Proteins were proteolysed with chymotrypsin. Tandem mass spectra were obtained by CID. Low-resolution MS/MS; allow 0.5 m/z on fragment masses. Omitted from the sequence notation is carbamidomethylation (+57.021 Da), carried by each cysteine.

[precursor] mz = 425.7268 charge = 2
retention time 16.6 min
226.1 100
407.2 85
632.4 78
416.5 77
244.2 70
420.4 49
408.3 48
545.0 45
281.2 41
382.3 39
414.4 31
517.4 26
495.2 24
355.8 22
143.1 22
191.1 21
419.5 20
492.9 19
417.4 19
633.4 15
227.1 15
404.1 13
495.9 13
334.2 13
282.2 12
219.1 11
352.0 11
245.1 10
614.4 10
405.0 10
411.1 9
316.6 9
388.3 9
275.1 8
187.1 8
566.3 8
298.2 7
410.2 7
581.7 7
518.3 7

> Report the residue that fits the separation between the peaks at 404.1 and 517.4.
They sit 113.3 apart, and that matches leucine or isoleucine (L/I) (residue mass 113.1).

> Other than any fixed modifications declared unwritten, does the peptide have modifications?
No.

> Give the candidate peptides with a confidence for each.
* SMDLRTK [98%]

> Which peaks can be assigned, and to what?
632.4 y5, 416.5 parent-H2O++, 382.3 y6++, 517.4 y4, 191.1 a2, 633.4 y5 iso1, 404.1 y3, 334.2 b3, 219.1 b2, 614.4 y5-H2O, 518.3 y4 iso1

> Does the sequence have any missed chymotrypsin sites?
The count is 1, after L4.

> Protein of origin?
Profilin-1 (PFN1, P07737), residues 85 to 91.